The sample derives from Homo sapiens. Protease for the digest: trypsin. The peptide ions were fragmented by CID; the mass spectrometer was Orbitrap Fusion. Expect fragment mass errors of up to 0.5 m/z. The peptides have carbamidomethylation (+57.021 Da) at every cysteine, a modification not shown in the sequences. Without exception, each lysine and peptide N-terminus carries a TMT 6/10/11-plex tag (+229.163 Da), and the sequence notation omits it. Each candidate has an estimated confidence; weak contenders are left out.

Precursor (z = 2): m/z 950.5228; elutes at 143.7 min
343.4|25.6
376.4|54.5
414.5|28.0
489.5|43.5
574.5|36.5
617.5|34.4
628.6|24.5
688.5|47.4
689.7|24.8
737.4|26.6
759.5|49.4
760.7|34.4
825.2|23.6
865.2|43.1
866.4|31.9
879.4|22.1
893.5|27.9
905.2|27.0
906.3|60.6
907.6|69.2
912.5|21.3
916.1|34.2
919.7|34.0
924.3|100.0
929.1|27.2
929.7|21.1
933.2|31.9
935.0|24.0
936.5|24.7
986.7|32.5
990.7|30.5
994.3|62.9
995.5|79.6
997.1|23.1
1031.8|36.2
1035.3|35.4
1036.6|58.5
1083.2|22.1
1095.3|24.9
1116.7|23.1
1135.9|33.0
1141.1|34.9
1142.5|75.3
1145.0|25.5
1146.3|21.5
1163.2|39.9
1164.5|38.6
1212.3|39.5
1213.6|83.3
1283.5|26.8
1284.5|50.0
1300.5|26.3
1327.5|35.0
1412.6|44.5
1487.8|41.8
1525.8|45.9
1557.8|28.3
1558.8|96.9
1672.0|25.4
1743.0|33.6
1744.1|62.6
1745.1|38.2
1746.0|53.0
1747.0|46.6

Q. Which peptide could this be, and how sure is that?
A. IACYQEFAAQLK
Confidence: 99%

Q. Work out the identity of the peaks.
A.
b1	343.4
y4	688.5
b4	737.4
y5	759.5
b5	865.2
y6	906.3
b6	994.3
y7	1035.3
y8-NH3	1146.3
y8	1163.2
b8	1212.3
b9	1283.5
y11	1557.8

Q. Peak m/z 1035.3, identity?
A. The peak at m/z 1035.3 is assigned to y7, which represents the last 7 residues (EFAAQLK), charge 1+.

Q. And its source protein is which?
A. Phosphatidylinositol 3,4,5-trisphosphate-dependent Rac exchanger 1 protein (PREX1, Q8TCU6), residues 934 to 945.

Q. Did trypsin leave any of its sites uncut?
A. Missed sites: 0.